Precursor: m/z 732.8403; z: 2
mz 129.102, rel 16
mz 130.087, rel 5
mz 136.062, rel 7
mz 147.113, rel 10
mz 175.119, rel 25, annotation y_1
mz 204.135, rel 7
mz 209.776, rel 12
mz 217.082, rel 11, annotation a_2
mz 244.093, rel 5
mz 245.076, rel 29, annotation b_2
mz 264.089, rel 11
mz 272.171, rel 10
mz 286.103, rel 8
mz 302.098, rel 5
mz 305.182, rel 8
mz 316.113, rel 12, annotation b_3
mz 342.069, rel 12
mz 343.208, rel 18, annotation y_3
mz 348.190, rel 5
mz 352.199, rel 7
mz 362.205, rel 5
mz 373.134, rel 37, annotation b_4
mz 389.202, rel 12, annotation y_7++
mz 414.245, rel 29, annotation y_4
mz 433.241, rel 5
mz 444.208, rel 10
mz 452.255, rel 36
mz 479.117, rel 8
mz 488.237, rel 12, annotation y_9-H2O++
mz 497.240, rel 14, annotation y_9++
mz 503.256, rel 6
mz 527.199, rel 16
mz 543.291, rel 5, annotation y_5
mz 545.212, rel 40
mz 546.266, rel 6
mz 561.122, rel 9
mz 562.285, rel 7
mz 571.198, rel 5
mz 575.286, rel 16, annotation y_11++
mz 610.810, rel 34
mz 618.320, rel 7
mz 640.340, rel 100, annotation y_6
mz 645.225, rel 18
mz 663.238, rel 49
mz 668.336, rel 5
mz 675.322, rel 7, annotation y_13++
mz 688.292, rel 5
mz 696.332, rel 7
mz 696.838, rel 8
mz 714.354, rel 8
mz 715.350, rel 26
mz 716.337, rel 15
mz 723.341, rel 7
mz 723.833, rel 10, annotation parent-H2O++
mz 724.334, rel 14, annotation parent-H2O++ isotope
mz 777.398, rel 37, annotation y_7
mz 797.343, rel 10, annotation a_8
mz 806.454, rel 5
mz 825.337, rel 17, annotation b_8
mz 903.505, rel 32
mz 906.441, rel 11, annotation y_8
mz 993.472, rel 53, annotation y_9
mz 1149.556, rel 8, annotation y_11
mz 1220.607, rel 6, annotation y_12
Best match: DEAGVSEHPEAPAR
Match probability: 0.99
Mods: none; Elemental formula: C60H93N19O24; Calculated mass: 1463.6641 Da; Bond coverage: 12 of 13; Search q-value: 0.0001; From protein: Rho guanine nucleotide exchange factor 5 (ARHGEF5, Q12774); Order not shown by the fragments: P12-A13

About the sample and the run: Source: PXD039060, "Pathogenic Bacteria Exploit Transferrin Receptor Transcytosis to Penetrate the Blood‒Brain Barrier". The material is from Homo sapiens. The protease used was trypsin. Fragmentation by HCD; spectra measured on Q Exactive HF.